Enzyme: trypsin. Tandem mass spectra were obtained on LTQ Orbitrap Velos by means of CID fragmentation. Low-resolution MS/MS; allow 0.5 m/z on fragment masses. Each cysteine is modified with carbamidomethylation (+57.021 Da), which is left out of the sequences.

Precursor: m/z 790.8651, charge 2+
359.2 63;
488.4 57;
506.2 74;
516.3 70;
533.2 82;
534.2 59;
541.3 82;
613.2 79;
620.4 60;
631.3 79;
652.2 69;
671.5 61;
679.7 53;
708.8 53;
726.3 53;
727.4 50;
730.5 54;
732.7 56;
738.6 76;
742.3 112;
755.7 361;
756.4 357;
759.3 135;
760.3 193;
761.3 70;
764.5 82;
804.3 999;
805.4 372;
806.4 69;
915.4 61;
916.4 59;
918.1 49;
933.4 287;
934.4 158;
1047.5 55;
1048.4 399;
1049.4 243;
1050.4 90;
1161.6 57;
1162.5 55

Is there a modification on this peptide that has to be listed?
Yes. The peptide carries the following: a heavy SILAC label on R14.

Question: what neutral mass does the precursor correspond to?
Result 1579.716 Da; calc: (m/z − 1.00728) × 2.

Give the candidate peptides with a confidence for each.
GFTNLDEPSNFSSR[Label:13C(6)15N(4)]
ID confidence: 0.99
Other candidates: nothing close

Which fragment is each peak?
804.3 y7 | 1048.4 y9 | 805.4 y7 M+1 | 933.4 y8 | 1049.4 y9 M+1 | 760.3 b7-NH3 | 934.4 y8 M+1 | 759.3 b7-H2O | 533.2 b5 | 631.3 b6-NH3 | 506.2 y4 | 761.3 b7-NH3 M+1 | 516.3 b5-NH3 | 359.2 y3 | 915.4 y8-H2O | 1161.6 y10 | 1047.5 a10